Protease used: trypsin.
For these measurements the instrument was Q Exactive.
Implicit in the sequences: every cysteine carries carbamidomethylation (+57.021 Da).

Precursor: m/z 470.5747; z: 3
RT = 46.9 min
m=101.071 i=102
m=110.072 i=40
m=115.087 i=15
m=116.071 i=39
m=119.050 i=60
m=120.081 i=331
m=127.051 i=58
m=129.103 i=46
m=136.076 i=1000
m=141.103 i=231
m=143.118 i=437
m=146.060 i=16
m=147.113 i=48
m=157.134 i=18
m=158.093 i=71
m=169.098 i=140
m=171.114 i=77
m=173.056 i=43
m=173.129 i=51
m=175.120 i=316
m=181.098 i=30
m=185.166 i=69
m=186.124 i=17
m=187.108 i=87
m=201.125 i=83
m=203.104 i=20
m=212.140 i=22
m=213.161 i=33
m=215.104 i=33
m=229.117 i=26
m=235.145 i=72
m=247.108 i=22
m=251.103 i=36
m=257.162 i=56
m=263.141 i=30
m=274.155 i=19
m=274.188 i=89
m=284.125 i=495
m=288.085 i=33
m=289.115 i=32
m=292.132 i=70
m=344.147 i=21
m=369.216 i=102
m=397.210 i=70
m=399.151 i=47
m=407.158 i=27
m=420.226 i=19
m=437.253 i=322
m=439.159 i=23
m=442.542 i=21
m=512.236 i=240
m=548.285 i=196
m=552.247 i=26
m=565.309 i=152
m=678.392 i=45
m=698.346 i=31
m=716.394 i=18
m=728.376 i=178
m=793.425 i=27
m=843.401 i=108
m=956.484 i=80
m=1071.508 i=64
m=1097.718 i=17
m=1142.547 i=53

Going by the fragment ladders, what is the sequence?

The neutral mass calculated from the precursor m/z 470.5747 and charge 3+ is 1408.702 Da.

Stepping through the y ions from the C-terminus, beginning from water plus a proton (19.018):
y1 175.120: +156.102 = R
y2 274.188: +99.068 = V
y3 437.253: +163.065 = Y
y4 565.309: +128.056 = Q
y5 728.376: +163.067 = Y
y6 843.401: +115.025 = D
y7 956.484: +113.083 = L/I
y8 1071.508: +115.024 = D
y9 1142.547: +71.039 = A
Remaining mass between the last y ion and MH+: 267.16 = a gap that this step does not resolve

Reading, N- to C-terminus: (267.16 Da)ADLDYQYVR (unresolved stretches are given as masses). Mass does not tell L from I, so L stands for either.

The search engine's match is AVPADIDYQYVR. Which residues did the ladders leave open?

Gap 267.16 -> AVP (267.158)
Whole peptide: calculated 1408.699 Da, measured 1408.702.

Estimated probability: 99%
Annotated peaks: 101.07 -> immonium Q, 136.08 -> immonium Y, 141.10 -> internal PA-CO, 143.12 -> a(2), 158.09 -> y(1)-NH3, 169.10 -> internal PA, 171.11 -> b(2), 175.12 -> y(1), 201.13 -> internal DI-CO, 229.12 -> internal DI, 235.15 -> internal YV-CO, 257.16 -> y(2)-NH3, 263.14 -> internal YV, 274.19 -> y(2), 284.13 -> internal PAD, 292.13 -> internal YQ, 344.15 -> internal DID, 397.21 -> internal PADI, 407.16 -> internal DYQ, 420.23 -> y(3)-NH3, 437.25 -> y(3), 512.24 -> internal PADID, 548.29 -> y(4)-NH3, 565.31 -> y(4), 728.38 -> y(5), 843.40 -> y(6), 956.48 -> y(7), 1071.51 -> y(8), 1142.55 -> y(9)